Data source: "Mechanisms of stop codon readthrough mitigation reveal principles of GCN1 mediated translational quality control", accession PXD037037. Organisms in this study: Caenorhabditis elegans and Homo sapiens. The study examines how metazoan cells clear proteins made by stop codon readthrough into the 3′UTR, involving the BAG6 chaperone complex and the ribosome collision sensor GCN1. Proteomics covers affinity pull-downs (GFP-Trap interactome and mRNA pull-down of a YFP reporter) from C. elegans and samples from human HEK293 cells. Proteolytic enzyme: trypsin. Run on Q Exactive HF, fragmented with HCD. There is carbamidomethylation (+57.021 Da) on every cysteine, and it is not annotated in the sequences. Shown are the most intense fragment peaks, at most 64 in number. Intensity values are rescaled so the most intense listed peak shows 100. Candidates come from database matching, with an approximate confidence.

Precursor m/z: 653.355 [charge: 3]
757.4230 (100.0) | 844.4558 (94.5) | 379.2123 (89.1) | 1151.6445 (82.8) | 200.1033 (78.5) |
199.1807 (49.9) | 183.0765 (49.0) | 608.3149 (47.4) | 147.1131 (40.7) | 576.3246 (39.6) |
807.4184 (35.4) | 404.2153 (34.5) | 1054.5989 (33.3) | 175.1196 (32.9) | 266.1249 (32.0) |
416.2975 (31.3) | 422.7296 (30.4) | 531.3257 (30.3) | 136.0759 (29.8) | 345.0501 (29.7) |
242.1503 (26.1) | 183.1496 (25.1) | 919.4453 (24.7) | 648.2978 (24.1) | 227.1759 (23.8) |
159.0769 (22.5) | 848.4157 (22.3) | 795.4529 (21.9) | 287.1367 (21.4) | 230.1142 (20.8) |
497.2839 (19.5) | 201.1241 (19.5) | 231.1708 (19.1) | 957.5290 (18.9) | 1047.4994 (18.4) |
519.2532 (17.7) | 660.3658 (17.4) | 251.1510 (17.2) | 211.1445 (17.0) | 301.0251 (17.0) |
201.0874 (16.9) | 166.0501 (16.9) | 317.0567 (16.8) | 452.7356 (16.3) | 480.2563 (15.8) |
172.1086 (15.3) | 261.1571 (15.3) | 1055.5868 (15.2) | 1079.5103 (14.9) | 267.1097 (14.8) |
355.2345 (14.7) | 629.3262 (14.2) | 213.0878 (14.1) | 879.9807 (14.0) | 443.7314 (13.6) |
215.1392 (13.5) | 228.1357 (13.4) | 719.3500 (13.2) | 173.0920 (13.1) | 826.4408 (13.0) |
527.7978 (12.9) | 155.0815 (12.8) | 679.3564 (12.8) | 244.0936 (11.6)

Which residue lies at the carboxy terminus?
Lysine (K).

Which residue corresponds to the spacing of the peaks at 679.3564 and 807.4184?
The step is 128.0620; glutamine (Q) has residue mass 128.0586 and matches it.

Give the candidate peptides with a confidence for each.
1. AQTQLHQPPISPEDRLK: near certain

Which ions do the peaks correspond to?
147.1131 = y1, 172.1086 = a2, 183.0765 = b2-NH3, 183.1496 = int PI-CO, 200.1033 = b2, 201.1241 = int IS, 211.1445 = int PI, 230.1142 = int QT, 242.1503 = int QL, 251.1510 = int LH, 266.1249 = int HQ, 379.2123 = y6++, 404.2153 = b7++, 416.2975 = y3, 422.7296 = y7++, 443.7314 = b8-H2O++, 452.7356 = b8++, 480.2563 = int TQLH, 527.7978 = y9++, 531.3257 = y4, 576.3246 = y10++, 660.3658 = y5, 679.3564 = b6, 757.4230 = y6, 807.4184 = b7, 826.4408 = y7-H2O, 844.4558 = y7, 879.9807 = y15++, 957.5290 = y8, 1054.5989 = y9, 1151.6445 = y10

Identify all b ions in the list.
b2, b6, b7 and b8.

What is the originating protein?
Copper transport protein (CELE_Y58A7A.1, D6RYD3, Caenorhabditis elegans), residues 83 to 99.

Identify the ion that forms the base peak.
For m/z 757.4230, the assignment is y6: the last 6 residues (PEDRLK), charge 1+.

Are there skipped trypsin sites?
1 found, after R15.